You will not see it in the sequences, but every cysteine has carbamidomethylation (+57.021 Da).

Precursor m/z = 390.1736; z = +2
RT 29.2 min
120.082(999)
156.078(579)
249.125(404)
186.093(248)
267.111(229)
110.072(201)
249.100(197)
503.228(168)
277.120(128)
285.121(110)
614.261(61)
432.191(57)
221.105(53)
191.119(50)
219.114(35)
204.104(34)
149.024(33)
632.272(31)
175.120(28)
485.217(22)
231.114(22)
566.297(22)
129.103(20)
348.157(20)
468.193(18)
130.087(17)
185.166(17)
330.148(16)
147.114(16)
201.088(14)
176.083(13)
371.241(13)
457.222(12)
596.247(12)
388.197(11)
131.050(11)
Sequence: FEAFEH
Conf.: 99%
PTMs: none; Precursor error: +5.2 ppm; Intensity explained: 80%; Backbone bonds with an ion: 5 of 5; Protein's organism: Homo sapiens; Measured neutral mass: 778.333 Da; Order not shown by the fragments: none
Explained peaks:
* 156.078 = y1
* 285.121 = y2
* 432.191 = y3
* 503.228 = y4
* 632.272 = y5
* 277.120 = b2
* 348.157 = b3
* 267.111 = y2-H2O
* 485.217 = y4-H2O
* 614.261 = y5-H2O
* 330.148 = b3-H2O
* 249.125 = a2
* 191.119 = AF-CO internal
* 201.088 = EA internal
* 219.114 = AF internal
* 110.072 = imm(H)
* 120.082 = imm(F)

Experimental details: The specimen is from Homo sapiens. Fragmented using HCD.